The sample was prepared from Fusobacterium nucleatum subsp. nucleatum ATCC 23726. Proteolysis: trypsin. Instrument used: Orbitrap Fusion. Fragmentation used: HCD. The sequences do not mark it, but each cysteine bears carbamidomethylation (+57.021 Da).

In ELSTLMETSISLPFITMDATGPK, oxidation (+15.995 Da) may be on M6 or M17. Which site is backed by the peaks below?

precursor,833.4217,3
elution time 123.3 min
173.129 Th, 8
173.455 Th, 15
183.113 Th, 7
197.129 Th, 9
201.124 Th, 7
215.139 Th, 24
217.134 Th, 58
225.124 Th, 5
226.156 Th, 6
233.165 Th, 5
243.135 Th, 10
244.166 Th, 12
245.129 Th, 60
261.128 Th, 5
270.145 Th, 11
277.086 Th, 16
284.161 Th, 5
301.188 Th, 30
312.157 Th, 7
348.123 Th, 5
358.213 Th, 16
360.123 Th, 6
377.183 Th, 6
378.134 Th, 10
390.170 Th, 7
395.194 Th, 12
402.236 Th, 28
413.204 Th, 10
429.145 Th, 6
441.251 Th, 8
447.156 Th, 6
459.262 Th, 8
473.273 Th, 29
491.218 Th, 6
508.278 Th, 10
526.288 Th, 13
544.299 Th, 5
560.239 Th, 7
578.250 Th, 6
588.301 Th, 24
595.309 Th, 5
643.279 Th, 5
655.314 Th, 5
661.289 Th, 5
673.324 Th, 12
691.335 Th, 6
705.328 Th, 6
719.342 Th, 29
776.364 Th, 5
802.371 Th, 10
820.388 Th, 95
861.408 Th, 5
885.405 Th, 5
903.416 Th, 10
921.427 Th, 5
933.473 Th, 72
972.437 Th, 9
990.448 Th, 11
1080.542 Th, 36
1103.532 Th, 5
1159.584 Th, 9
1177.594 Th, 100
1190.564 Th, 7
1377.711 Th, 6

When tested against y9 at 933.473, y10 at 1080.542 and y11 at 1177.594, the placement at M6 holds and the placement at M17 does not. site: M6 | peptide: ELSTLM[Oxidation]ETSISLPFITMDATGPK.

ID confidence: 99%
What each peak is: 244.166 = y2 +PK, 301.188 = y3 +G, 402.236 = y4 +T, 473.273 = y5 +A, 588.301 = y6 +D, 719.342 = y7 +M, 933.473 = y9 +IT, 1080.542 = y10 +F, 1177.594 = y11 +P, 1377.711 = y13 +SL, 243.135 = b2 +EL, 544.299 = b5 +STL, 691.335 = b6 +M[Oxidation], 921.427 = b8 +ET, 226.156 = y2-H2O, 284.161 = y3-NH3, 1159.584 = y11-H2O, 225.124 = b2-H2O, 312.157 = b3-H2O, 413.204 = b4-H2O, 526.288 = b5-H2O, 673.324 = b6-H2O, 802.371 = b7-H2O, 903.416 = b8-H2O, 990.448 = b9-H2O, 1103.532 = b10-H2O, 1190.564 = b11-H2O, 215.139 = a2, 173.129 = int. LS-CO, 183.113 = int. LS-H2O, 201.124 = int. LS, 217.134 = int. PF-CO, 245.129 = int. PF, 261.128 = int. LM[Oxidation], 277.086 = int. M[Oxidation]E, 348.123 = int. TMD, 358.213 = int. LPF, 360.123 = int. M[Oxidation]ET-H2O, 378.134 = int. M[Oxidation]ET, 390.170 = int. LM[Oxidation]E, 459.262 = int. PFIT, 491.218 = int. TLM[Oxidation]E, 705.328 = int. PFITMD